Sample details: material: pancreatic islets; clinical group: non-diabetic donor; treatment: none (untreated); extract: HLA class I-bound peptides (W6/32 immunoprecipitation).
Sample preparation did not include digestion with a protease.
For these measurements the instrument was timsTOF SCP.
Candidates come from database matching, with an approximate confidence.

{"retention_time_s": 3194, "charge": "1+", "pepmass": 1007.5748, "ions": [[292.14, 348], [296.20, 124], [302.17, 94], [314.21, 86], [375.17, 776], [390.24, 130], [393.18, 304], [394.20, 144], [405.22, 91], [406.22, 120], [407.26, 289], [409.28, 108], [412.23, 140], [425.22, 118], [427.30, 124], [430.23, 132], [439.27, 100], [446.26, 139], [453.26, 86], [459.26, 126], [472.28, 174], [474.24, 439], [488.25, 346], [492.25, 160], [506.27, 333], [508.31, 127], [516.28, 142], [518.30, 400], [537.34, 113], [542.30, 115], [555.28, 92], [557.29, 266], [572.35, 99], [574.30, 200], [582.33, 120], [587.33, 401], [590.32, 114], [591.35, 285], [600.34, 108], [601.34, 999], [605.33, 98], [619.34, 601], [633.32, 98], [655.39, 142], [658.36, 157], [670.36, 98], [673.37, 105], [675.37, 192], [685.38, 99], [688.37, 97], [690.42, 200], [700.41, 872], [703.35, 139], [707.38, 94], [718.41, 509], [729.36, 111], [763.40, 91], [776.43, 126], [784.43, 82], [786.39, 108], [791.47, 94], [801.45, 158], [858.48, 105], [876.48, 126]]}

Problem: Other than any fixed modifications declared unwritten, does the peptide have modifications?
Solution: No modifications to list.

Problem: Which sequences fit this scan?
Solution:
1. ILYQTVTGL, 99%

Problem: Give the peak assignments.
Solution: b(3) at 390.24, b(4) at 518.30, b(5) at 619.34, b(6) at 718.41, b(8) at 876.48, y(5)-H2O at 472.28, y(6)-H2O at 600.34, y(7)-H2O at 763.40, b(5)-H2O at 601.34, b(6)-H2O at 700.41, b(7)-H2O at 801.45, b(8)-H2O at 858.48, a(5) at 591.35, a(6) at 690.42, internal TVT at 302.17, internal YQT-H2O at 375.17, internal YQT at 393.18, internal LYQ at 405.22, internal QTVT at 430.23, internal YQTV at 492.25, internal LYQT at 506.27